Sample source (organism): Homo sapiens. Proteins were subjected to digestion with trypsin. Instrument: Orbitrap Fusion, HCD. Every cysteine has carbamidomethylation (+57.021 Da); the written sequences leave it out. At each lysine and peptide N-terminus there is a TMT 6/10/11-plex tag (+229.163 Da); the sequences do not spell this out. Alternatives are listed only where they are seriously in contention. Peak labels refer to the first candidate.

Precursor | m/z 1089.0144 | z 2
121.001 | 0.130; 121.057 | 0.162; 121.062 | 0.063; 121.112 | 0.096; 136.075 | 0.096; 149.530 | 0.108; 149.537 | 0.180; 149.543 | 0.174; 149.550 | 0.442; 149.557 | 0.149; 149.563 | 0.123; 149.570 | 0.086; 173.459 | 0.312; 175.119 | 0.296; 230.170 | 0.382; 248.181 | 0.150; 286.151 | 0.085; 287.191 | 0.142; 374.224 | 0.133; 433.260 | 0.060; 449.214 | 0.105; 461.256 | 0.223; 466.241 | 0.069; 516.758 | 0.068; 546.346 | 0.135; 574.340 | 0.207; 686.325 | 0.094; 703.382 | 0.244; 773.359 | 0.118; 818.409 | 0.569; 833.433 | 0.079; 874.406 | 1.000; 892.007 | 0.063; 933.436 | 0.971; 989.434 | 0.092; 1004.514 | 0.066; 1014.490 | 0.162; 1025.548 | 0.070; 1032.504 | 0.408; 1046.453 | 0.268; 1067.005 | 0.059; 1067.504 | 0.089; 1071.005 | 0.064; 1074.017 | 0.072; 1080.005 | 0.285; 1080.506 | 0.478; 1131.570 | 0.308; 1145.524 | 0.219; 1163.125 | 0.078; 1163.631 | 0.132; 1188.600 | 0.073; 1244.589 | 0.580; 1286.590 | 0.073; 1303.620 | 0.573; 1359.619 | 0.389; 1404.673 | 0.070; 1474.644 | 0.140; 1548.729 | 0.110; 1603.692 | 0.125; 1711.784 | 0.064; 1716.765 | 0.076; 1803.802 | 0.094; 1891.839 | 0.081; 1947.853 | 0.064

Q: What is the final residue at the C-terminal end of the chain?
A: The residue is arginine (R).

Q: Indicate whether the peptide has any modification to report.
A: Negative.

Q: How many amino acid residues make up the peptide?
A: 18 residues long.

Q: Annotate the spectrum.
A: y1 +R at 175.119 | y3 +YQ at 466.241 | y5 +GY at 686.325 | y6 +S at 773.359 | y7 +T at 874.406 | y8 +D at 989.434 | y9 +G at 1046.453 | y10 +V at 1145.524 | y11 +V at 1244.589 | y12 +D at 1359.619 | y13 +D at 1474.644 | y14 +E at 1603.692 | y15 +L at 1716.765 | y16 +S at 1803.802 | b1 +G at 287.191 | b2 +S at 374.224 | b3 +S at 461.256 | b4 +L at 574.340 | b5 +E at 703.382 | b6 +D at 818.409 | b7 +D at 933.436 | b8 +V at 1032.504 | b9 +V at 1131.570 | b10 +G at 1188.600 | b11 +D at 1303.620 | b12 +T at 1404.673 | b14 +SG at 1548.729 | b15 +Y at 1711.784 | y2-17 at 286.151 | y3-17 at 449.214 | b8-18 at 1014.490 | a3 at 433.260 | a4 at 546.346 | a8 at 1004.514 | precursor-18^2+ at 1080.005 | precursor-17^2+ at 1080.506 | immonium Y at 136.075 | cleaved tag at 230.170

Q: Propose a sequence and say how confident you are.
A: {"GSSLEDDVVGDTSGYYQR": "confident, 99%"}

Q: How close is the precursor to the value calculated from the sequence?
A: With a calculated m/z of 1089.0134, the error comes to +0.9 ppm.